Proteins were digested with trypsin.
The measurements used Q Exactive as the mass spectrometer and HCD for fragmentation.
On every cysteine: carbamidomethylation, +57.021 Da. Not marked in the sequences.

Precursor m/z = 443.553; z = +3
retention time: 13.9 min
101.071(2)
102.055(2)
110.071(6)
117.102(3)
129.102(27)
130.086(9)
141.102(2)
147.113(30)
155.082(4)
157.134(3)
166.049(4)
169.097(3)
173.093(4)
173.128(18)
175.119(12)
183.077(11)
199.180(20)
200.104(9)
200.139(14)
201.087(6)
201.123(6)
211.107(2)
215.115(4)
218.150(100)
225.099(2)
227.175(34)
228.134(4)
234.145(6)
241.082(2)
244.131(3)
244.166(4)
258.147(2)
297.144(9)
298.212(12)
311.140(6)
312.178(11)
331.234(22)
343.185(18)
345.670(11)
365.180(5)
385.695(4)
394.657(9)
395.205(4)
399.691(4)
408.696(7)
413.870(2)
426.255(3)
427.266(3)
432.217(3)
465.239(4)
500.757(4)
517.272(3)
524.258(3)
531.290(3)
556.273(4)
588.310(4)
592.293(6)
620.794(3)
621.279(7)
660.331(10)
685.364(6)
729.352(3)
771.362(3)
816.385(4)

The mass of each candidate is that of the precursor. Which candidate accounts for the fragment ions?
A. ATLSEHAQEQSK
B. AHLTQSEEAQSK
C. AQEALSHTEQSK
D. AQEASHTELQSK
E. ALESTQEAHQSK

It is C, AQEALSHTEQSK. b and y ions that find a matching peak: 4 for A, 2 for B, 10 for C, 5 for D and 2 for E.

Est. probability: 99%
Interpreted peaks:
| m/z | ion |
|---|---|
| 101.071 | immonium Q |
| 102.055 | immonium E |
| 110.071 | immonium H |
| 129.102 | y1-H2O |
| 130.086 | y1-NH3 |
| 147.113 | y1 |
| 173.093 | y3-NH3^2+ |
| 183.077 | b2-NH3 |
| 200.104 | b2 |
| 234.145 | y2 |
| 365.180 | y6^2+ |
| 399.691 | y7-H2O^2+ |
| 408.696 | y7^2+ |
| 465.239 | y8^2+ |
| 500.757 | y9^2+ |
| 556.273 | y10-H2O^2+ |
| 592.293 | y5 |
| 620.794 | y11-NH3^2+ |
| 729.352 | y6 |
| 816.385 | y7 |